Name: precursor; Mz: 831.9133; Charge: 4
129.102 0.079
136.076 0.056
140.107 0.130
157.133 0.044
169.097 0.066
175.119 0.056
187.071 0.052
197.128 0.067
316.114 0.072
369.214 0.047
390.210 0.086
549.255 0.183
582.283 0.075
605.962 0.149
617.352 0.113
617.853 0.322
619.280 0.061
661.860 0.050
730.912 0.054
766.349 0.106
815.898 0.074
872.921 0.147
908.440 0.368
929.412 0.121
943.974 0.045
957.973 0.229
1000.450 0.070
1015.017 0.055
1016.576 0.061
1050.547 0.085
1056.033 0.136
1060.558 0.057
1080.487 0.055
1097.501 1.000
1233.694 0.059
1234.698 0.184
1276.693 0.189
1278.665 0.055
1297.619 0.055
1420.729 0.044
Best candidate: MK(prop)ETAENYLGHTAKNAVITVPAYFNDSQR 25%; MKETAENYLGHTAK(prop)NAVITVPAYFNDSQR 15%
Localization is not certain.
Matched peaks, taking the likeliest candidate:
136.076 → imm(Y)
169.097 → internal PA
175.119 → y(1)+
197.128 → internal VP
369.214 → internal TVPA
390.210 → y(3)+
549.255 → y(9)++
582.283 → b(15)+++
605.962 → b(16)+++
619.280 → y(5)+
766.349 → y(6)+
815.898 → b(14)++
872.921 → b(15)++
908.440 → b(16)++
929.412 → y(7)+
957.973 → b(17)++
1000.450 → y(8)+
1056.033 → b(19)-H2O++
1097.501 → y(9)+
1297.619 → y(11)+

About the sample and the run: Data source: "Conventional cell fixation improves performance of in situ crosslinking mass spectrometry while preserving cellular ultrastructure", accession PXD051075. Species in the dataset: Escherichia coli and Homo sapiens. The peptides result from digestion with trypsin. Acquisition details: instrument Orbitrap Eclipse, fragmentation HCD.